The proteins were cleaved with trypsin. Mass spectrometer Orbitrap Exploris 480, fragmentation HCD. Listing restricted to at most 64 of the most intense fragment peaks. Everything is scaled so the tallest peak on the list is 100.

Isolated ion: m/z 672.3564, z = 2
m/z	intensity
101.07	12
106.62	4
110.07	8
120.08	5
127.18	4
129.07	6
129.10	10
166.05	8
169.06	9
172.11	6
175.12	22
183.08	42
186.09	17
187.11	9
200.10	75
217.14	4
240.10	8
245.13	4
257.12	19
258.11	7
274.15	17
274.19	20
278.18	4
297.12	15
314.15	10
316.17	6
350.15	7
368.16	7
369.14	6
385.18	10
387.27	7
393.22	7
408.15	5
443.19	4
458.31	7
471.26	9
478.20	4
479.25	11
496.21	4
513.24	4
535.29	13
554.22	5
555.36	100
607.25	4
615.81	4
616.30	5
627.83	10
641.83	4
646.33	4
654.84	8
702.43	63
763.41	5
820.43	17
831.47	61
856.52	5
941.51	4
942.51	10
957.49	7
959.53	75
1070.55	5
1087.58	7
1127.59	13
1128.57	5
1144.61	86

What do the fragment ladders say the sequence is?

The precursor is at m/z 672.3564, its charge is 2+, and its neutral mass is 1342.698 Da.

y-ion ladder, read starting at the C-terminus, from H2O plus a proton (19.018):
y1 175.12: +156.10 = R
y2 274.19: +99.07 = V
y3 387.27: +113.08 = L/I
y4 458.31: +71.04 = A
y5 555.36: +97.05 = P
y6 702.43: +147.07 = F
y7 831.47: +129.04 = E
y8 959.53: +128.06 = Q
y9 1087.58: +128.05 = Q
y10 1144.61: +57.03 = G
Beyond the last y ion, up to the whole peptide (MH+): 199.10 = a gap consistent with A + Q

Starting from a proton (1.007), the b series reads from the N-terminus:
b2 200.10: +199.09 = a gap consistent with A + Q
b3 257.12: +57.02 = G
b4 385.18: +128.06 = Q
b5 513.24: +128.06 = Q

Sequence with mass gaps: {199.09}GQQEFPALVR. Each L may be isoleucine.

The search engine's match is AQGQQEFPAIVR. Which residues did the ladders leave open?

AQ weighs 199.096, for the gap of 199.09.
Calculated mass 1342.699 Da; observed 1342.698 Da.

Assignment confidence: 0.99
Peaks accounted for: 101.07 [Q immonium] | 120.08 [F immonium] | 172.11 [a2] | 175.12 [y1] | 183.08 [b2-NH3] | 186.09 [internal-QG] | 200.10 [b2] | 240.10 [b3-NH3] | 257.12 [b3] | 258.11 [internal-QE] | 274.19 [y2] | 314.15 [internal-QGQ] | 368.16 [b4-NH3] | 385.18 [b4] | 387.27 [y3] | 443.19 [internal-GQQE] | 458.31 [y4] | 471.26 [y8-H2O²⁺] | 496.21 [b5-NH3] | 513.24 [b5] | 535.29 [y9-H2O²⁺] | 555.36 [y5] | 627.83 [y11-H2O²⁺] | 702.43 [y6] | 831.47 [y7] | 941.51 [y8-H2O] | 942.51 [y8-NH3] | 959.53 [y8] | 1087.58 [y9] | 1127.59 [y10-NH3] | 1144.61 [y10]